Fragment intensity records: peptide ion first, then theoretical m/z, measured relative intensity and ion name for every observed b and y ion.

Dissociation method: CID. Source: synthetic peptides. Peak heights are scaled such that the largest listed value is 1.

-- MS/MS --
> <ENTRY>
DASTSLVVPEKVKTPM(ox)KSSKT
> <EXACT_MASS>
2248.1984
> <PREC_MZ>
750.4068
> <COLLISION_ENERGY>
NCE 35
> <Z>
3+
|mass|RA|ion|
|:-:|:-:|:-:|
|274.103|0.02|b3|
|375.151|0.02|b4|
|397.707|0.03|y7²⁺|
|422.225|0.02|y4|
|448.231|0.04|y8²⁺|
|462.183|0.03|b5|
|512.279|0.04|y9²⁺|
|550.320|0.02|y5|
|561.813|0.03|y10²⁺|
|575.267|0.09|b6|
|613.835|0.04|b12²⁺|
|625.860|0.23|y11²⁺|
|674.336|0.15|b7|
|677.882|0.05|b13²⁺|
|690.382|0.63|y12²⁺|
|697.355|0.12|y6|
|728.406|0.15|b14²⁺|
|738.908|0.56|y13²⁺|
|773.404|0.04|b8|
|776.933|0.01|b15²⁺|
|788.442|0.61|y14²⁺|
|794.408|0.13|y7|
|837.977|1.00|y15²⁺|
|894.519|0.57|y16²⁺|
|895.455|0.17|y8|
|914.498|0.04|b17²⁺|
|938.035|0.89|y17²⁺|
|958.014|0.03|b18²⁺|
|988.558|0.29|y18²⁺|
|999.499|0.03|b10|
|1001.530|0.02|b19²⁺|
|1023.550|0.05|y9|
|1032.074|0.39|y19²⁺|
|1067.593|0.01|y20²⁺|
|1122.619|0.02|y10|
|1226.663|0.03|b12|
|1250.714|0.01|y11|
|1354.758|0.03|b13|

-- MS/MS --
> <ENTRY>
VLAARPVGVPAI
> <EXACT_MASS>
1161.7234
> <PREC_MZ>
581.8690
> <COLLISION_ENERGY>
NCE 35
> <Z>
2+
|mass|RA|ion|
|:-:|:-:|:-:|
|203.139|0.01|y2|
|213.160|0.02|b2|
|284.197|0.01|b3|
|300.192|0.47|y3|
|304.698|0.01|b6²⁺|
|399.260|0.01|y4|
|432.277|0.02|b9²⁺|
|440.274|0.03|y9²⁺|
|456.282|0.02|y5|
|475.793|0.04|y10²⁺|
|480.803|0.07|b10²⁺|
|511.335|0.07|b5|
|516.322|0.28|b11²⁺|
|532.335|0.06|y11²⁺|
|652.403|0.06|y7|
|707.456|0.05|b7|
|764.478|0.02|b8|
|808.504|0.03|y8|
|863.546|1.00|b9|
|879.541|0.03|y9|
|950.578|0.10|y10|
|1031.636|0.02|b11|

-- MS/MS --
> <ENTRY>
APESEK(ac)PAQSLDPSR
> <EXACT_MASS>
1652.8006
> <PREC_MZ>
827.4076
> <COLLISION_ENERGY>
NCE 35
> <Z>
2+
|mass|RA|ion|
|:-:|:-:|:-:|
|298.140|0.02|b3|
|359.204|0.42|y3|
|385.172|0.01|b4|
|474.231|0.08|y4|
|485.751|0.02|y9²⁺|
|514.214|0.06|b5|
|534.254|0.01|b10²⁺|
|570.804|0.01|y10²⁺|
|587.315|0.02|y5|
|648.309|0.02|b12²⁺|
|674.347|0.17|y6|
|678.841|0.02|y12²⁺|
|684.320|0.34|b6|
|696.836|0.02|b13²⁺|
|743.363|0.01|y13²⁺|
|781.373|0.03|b7|
|791.889|0.12|y14²⁺|
|802.405|0.06|y7|
|852.410|0.03|b8|
|873.442|0.03|y8|
|970.495|1.00|y9|
|980.468|0.11|b9|
|1067.500|0.02|b10|
|1140.601|0.20|y10|
|1180.584|0.07|b11|
|1269.643|0.04|y11|
|1295.611|0.42|b12|
|1356.675|0.06|y12|
|1479.696|0.02|b14|
|1485.718|0.02|y13|